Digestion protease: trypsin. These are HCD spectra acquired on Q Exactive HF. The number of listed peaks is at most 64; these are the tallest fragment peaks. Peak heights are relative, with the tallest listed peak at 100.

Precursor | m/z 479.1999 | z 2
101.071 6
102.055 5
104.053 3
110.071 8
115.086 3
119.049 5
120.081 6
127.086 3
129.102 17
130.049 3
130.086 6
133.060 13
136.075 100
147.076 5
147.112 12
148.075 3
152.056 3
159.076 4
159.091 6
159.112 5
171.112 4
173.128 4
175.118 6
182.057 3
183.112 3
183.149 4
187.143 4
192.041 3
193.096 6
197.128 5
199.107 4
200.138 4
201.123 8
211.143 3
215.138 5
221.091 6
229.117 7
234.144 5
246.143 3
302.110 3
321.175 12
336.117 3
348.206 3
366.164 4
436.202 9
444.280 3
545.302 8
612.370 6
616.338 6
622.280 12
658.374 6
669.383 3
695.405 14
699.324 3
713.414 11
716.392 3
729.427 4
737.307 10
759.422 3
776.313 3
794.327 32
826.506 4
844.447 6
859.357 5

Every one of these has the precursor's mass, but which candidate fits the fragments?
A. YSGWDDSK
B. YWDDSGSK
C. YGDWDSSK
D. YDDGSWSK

Candidate C: YGDWDSSK. Counting the matched b and y ions gives 3 for A, 3 for B, 9 for C and 3 for D.

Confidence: almost certain, 99%
Peaks accounted for: 129.10 = y1-H2O; 130.09 = y1-NH3; 136.08 = Y immonium; 147.11 = y1; 159.09 = W immonium; 193.10 = a2; 221.09 = b2; 234.14 = y2; 302.11 = DW internal; 321.18 = y3; 336.12 = b3; 436.20 = y4; 622.28 = y5; 737.31 = y6; 776.31 = y7-H2O; 794.33 = y7